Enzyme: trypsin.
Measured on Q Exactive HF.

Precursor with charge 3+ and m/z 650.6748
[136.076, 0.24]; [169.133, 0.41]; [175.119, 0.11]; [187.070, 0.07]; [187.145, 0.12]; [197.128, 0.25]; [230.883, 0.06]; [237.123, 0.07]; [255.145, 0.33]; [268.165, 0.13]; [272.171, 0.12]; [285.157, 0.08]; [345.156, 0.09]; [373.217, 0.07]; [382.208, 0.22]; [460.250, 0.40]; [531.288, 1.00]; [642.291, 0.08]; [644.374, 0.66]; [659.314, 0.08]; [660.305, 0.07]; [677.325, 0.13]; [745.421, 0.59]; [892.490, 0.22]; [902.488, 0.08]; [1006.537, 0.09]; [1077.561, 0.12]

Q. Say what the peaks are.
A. {"y1": 175.119, "y2": 272.171, "y3": 373.217, "y4": 460.250, "y5": 531.288, "y6": 644.374, "y7": 745.421, "y8": 892.490, "y9": 1006.537, "y10": 1077.561, "b6": 677.325, "y2-NH3": 255.145, "b6-H2O": 659.314, "b6-NH3": 660.305, "a2": 237.123, "PV-CO internal": 169.133, "PV internal": 197.128, "GLP internal": 268.165, "NGL internal": 285.157, "NGLP internal": 382.208, "Y immonium": 136.076}

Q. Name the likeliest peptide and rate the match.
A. YTQNGLPVANFTIASTPR
Posterior probability: 99%

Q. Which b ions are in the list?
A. b6.